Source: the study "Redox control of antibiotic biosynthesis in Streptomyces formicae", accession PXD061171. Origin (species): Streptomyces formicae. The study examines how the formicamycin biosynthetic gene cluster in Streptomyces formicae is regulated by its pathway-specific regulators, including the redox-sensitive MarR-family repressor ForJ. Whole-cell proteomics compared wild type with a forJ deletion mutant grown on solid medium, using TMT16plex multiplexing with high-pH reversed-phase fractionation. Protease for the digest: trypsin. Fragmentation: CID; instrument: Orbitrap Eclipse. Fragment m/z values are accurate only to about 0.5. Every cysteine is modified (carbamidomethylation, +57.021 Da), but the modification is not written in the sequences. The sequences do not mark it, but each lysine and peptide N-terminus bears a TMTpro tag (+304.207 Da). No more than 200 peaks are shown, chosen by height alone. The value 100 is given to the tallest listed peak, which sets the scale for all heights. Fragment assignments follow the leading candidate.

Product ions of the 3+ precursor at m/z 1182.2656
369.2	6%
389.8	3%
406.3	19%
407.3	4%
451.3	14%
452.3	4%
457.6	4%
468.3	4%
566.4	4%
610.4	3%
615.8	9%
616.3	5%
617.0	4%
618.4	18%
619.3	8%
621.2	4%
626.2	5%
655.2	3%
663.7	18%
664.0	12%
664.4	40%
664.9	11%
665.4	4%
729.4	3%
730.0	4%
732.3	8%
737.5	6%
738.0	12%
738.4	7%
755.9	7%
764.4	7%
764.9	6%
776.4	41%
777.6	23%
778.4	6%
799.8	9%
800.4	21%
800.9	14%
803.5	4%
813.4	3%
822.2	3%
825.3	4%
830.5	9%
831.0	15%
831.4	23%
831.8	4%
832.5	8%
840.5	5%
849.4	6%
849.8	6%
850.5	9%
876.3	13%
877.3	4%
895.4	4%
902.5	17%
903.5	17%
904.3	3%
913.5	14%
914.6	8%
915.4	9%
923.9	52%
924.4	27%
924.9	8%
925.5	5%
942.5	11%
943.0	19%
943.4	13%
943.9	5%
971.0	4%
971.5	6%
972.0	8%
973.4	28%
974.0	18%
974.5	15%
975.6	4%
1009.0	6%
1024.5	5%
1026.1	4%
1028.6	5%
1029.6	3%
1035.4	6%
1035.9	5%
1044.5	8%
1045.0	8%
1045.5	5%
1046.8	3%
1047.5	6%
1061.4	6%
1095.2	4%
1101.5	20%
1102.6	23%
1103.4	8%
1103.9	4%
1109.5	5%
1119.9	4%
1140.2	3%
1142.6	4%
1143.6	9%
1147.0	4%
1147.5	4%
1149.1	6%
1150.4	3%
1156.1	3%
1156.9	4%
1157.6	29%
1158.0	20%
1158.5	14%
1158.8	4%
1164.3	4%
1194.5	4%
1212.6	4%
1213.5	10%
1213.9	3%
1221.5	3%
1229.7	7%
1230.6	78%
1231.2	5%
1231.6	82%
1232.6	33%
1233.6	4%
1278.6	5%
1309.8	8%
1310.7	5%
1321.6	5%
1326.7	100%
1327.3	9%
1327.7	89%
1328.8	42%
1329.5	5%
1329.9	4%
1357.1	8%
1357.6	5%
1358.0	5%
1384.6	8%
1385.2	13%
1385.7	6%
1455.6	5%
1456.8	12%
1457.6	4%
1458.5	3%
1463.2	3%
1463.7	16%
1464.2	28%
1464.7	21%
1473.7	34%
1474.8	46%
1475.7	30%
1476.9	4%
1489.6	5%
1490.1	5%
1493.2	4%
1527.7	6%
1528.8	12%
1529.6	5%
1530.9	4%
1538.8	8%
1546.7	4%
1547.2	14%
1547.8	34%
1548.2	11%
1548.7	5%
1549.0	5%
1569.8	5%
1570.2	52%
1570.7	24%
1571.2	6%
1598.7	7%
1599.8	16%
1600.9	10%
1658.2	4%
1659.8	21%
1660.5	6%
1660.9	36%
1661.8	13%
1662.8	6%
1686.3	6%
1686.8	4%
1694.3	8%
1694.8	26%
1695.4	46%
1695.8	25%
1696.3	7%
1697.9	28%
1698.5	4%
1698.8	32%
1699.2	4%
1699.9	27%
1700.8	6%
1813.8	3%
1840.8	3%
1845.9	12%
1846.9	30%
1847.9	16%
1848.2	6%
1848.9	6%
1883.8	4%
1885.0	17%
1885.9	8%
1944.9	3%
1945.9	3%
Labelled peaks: {"451.3": "y(1)", "566.4": "y(2)", "776.4": "y(4)", "913.5": "y(5)", "1028.6": "y(6)", "1142.6": "y(7)", "1229.7": "y(8)", "1326.7": "y(9)", "664.0": "y(9)^2", "1473.7": "y(10)", "1659.8": "y(11)", "830.5": "y(11)^2", "1845.9": "y(12)", "1158.0": "y(17)^2", "1464.2": "y(24)^2", "1570.2": "y(26)^2", "406.3": "b(1)", "618.4": "b(3)", "831.4": "b(6)", "902.5": "b(7)", "1101.5": "b(9)", "1230.6": "b(10)", "800.9": "b(14)^2", "850.5": "b(15)^2", "943.4": "b(16)^2", "1385.2": "b(23)^2", "1547.8": "b(26)^2", "1538.8": "b(26)-H2O^2", "973.4": "b(8) or y(13)^2", "407.3": "b(1) iso1", "452.3": "y(1) iso1", "619.3": "b(3) iso1", "777.6": "y(4) iso1", "914.6": "y(5) iso1", "1029.6": "y(6) iso1"}
Ranking: {"TPDGGVAAQEPDSAVWWFPSNDHPLDK": "fairly confident, 90%"}
PTMs: only the fixed ones; Formula: C148[13C]14H236N36[15N]4O49; Precursor mass error: +5.5 ppm; Intensity explained: 29%; Bonds covered: 18 of 26; Species: Streptomyces formicae; Measured neutral mass: 3543.775 Da